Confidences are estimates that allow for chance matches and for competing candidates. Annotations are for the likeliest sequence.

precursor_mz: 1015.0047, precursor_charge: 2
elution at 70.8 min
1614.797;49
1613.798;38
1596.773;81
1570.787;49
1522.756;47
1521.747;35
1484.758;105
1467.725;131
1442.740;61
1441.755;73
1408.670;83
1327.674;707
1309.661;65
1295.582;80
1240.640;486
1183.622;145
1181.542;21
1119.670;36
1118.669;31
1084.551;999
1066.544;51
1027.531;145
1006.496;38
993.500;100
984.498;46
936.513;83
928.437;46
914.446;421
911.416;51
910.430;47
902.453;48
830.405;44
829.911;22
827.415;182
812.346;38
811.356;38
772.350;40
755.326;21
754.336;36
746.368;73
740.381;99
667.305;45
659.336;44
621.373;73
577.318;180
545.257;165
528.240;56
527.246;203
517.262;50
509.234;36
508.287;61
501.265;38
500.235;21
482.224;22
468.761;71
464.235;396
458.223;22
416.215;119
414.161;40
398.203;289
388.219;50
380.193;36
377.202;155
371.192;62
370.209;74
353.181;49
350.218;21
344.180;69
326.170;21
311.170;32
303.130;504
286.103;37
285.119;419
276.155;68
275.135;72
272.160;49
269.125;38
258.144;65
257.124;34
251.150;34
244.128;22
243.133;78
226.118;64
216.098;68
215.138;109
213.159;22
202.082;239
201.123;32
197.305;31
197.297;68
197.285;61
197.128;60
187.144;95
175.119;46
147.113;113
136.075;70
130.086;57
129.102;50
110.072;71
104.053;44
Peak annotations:
147.113 → y1 +K
276.155 → y2 +E
377.202 → y3 +T
464.235 → y4 +S
577.318 → y5 +L
740.381 → y6 +Y
827.415 → y7 +S
914.446 → y8 +S
1027.531 → y9 +L
1084.551 → y10 +G
1183.622 → y11 +V
1240.640 → y12 +G
1327.674 → y13 +S
1484.758 → y14 +R(cit)
1613.798 → y15 +E
202.082 → b2 +SN
303.130 → b3 +T
416.215 → b4 +L
545.257 → b5 +E
129.102 → y1-H2O
130.086 → y1-NH3
258.144 → y2-H2O
1066.544 → y10-H2O
1309.661 → y13-H2O
1467.725 → y14-NH3
1596.773 → y15-NH3
285.119 → b3-H2O
286.103 → b3-NH3
398.203 → b4-H2O
527.246 → b5-H2O
772.350 → b7-NH3
928.437 → b9-NH3
275.135 → a3
388.219 → a4
517.262 → a5
1006.496 → precursor-NH3^2
187.144 → int TL-CO
197.128 → int TL-H2O
201.123 → int LS
215.138 → int TL
216.098 → int NT
226.118 → int SGV-H2O
243.133 → int LE
244.128 → int SGV
326.170 → int TLE-H2O
344.180 → int TLE
458.223 → int NTLE
501.265 → int TLER(cit)
136.075 → immonium Y
1614.797 → y15 13C
Likeliest peptide: SNTLER(cit)SGVGLSSYLSTEK
Probability: 99%
Other possibilities: none found
Calculated monoisotopic mass: 2028.0011 Da
Error: -3.1 ppm
Bonds covered: 17 of 18
Organism: Homo sapiens
Observed mass: 2027.995 Da

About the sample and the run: The sample analysed here came from Homo sapiens. Protease: trypsin. The fragments were produced by HCD.